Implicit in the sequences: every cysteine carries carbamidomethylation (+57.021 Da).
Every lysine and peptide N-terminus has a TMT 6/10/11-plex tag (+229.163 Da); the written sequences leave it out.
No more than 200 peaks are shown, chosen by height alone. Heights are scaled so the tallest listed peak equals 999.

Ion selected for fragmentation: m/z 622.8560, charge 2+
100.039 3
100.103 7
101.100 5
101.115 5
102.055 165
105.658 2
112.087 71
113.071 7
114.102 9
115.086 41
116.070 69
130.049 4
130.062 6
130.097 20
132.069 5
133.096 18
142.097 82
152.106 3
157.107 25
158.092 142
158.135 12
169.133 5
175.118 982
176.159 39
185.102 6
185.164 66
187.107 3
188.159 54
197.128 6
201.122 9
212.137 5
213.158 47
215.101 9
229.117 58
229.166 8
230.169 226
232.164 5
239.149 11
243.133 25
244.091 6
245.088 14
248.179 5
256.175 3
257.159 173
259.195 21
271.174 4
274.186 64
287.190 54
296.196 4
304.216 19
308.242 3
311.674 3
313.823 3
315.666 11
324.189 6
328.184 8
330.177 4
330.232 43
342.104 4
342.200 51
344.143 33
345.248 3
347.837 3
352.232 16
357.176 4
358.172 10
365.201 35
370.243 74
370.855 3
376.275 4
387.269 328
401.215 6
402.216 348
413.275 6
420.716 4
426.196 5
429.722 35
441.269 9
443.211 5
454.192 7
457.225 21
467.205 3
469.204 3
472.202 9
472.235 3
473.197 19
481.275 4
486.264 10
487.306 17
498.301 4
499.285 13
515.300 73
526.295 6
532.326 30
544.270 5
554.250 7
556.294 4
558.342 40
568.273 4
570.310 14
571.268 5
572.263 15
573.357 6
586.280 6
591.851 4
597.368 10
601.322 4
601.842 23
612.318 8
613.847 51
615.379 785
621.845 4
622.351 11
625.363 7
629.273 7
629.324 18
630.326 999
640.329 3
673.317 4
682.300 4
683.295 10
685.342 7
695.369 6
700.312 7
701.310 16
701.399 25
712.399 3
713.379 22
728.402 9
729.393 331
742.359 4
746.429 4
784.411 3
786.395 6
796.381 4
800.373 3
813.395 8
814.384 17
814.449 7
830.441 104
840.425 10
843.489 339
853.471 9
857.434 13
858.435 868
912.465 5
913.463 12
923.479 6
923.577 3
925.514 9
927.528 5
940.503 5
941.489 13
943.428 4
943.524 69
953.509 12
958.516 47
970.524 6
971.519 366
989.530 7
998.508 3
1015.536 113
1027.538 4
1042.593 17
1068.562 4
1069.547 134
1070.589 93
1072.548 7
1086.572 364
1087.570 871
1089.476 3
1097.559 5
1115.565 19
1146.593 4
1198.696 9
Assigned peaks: y1 (175.118); y2 (274.186); y3 (387.269); y5 (615.379); y7 (843.489); y8 (958.516); b1 (287.190); b2 (402.216); b3 (515.300); b4 (630.326); b5 (729.393); b6 (858.435); b7 (971.519); b8 (1070.589); y1-H2O (157.107); y1-NH3 (158.092); y2-H2O (256.175); y2-NH3 (257.159); y3-NH3 (370.243); y4-H2O (498.301); y4-NH3 (499.285); y5-H2O (597.368); y6-H2O (712.399); y6-NH3 (713.379); y8-H2O (940.503); y8-NH3 (941.489); b4-H2O (612.318); b6-H2O (840.425); b7-H2O (953.509); a1 (259.195); a3 (487.306); a5 (701.399); a6 (830.441); a7 (943.524); a8 (1042.593); precursor-H2O++ (613.847); internal LV-CO (185.164); internal DV-CO (187.107); internal DL-CO (201.122); internal LV (213.158); internal DV (215.101); internal DL (229.117); internal EL (243.133); internal VEL-H2O (324.189); internal LDV (328.184); internal VEL (342.200); internal DLD (344.143); internal VELV (441.269); internal DLDV (443.211); internal LDVE (457.225); imm. E (102.055); imm. R-NH3 (112.087); tag ion (230.169)
Peptide: GDLDVELVR
Match probability: 99%
Modifications: only the fixed ones
Molecular formula: C51[13C]4H94N13[15N]O18
Precursor mass error: -0.0 ppm
Bonds covered: 8 of 8
Protein match: Uncharacterized protein (NEMVEDRAFT_v1g243450, A7S7W7)
Taxon: Nematostella vectensis
Measured neutral mass: 1243.697 Da

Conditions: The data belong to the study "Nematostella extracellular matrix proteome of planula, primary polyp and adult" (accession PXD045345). Taxonomy: Nematostella vectensis. The sample: material: decellularized mesoglea (extracellular matrix). The proteins underwent trypsin digestion. Instrument used: Q Exactive.